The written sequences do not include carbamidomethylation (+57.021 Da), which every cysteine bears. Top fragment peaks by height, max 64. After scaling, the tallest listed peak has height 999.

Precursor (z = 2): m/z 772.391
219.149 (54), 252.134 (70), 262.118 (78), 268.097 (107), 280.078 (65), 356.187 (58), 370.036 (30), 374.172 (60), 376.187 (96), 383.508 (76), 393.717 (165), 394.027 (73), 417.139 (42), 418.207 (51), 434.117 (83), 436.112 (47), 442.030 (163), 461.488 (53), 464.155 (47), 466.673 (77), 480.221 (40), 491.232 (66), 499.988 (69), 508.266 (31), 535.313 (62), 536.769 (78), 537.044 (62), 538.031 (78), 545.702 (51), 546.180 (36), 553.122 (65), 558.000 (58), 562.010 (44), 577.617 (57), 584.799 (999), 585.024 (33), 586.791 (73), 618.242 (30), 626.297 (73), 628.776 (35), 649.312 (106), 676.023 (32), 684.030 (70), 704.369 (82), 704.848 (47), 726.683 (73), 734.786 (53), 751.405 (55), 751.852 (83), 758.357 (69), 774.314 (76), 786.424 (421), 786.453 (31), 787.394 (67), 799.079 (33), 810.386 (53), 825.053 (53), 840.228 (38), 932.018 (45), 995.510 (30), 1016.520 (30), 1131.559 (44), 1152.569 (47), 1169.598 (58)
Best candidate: VFEPGPMPGPVNFR - 60%
Precursor neutral mass: 1542.767 Da
Peaks accounted for: 786.424 -> y7, 393.717 -> y7(2+), 584.799 -> y11(2+), 376.187 -> b3, 758.357 -> b7, 219.149 -> a2, 252.134 -> int(PGP), 374.172 -> int(FEP)

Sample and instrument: The biological material was derived from Brucella abortus. Sample conditions: material: cell lysate; extract: Strep-tag affinity pull-down of MpcA (MagStrep XT beads). The protease used was trypsin. What were the spectra measured on? timsTOF Pro.